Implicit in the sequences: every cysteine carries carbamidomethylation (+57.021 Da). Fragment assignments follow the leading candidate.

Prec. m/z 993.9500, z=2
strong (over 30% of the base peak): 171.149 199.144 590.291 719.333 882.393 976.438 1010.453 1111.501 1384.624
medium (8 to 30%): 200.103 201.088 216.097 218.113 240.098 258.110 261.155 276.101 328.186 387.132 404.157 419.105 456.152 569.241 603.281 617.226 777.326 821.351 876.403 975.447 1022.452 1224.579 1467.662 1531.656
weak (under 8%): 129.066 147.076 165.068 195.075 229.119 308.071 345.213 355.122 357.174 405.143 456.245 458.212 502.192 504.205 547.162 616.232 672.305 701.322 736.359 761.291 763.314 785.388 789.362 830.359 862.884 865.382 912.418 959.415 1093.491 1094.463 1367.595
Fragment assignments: y2 = 218.113; y5 = 590.291; y6 = 719.333; y7 = 882.393; y8 = 1010.453; y9 = 1111.501; y10 = 1224.579; y11 = 1384.624; y12 = 1531.656; y13^2 = 830.359; b2 = 199.144; b3 = 328.186; b4 = 456.245; b5 = 603.281; b6 = 763.314; b7 = 876.403; y2-H2O = 200.103; y2-NH3 = 201.088; y6-H2O = 701.322; y9-H2O = 1093.491; y9-NH3 = 1094.463; y11-NH3 = 1367.595; y12-CH4SO = 1467.662; y13-H2O^2 = 821.351; a2 = 171.149; internal SQ = 216.097; internal VE = 229.119; internal EQ-H2O = 240.098; internal EQ = 258.110; internal QM[Oxidation] = 276.101; internal M[Oxidation]C = 308.071; internal VEQ = 357.174; internal EQM[Oxidation]-H2O = 387.132; internal EQM[Oxidation] = 405.143
Match: VVEQM[Oxidation]CITQYERESQA
Certainty: 99%
Also possible: none found
PTMs: oxidation on M5 | Chemical formula: C81H131N23O31S2 | Calculated mass: 1985.8823 Da | Intensity explained: 74% | Bonds covered: 11 of 15 | Observed mass: 1985.885 Da

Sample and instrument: The sample was taken from Homo sapiens. Fragmented by HCD.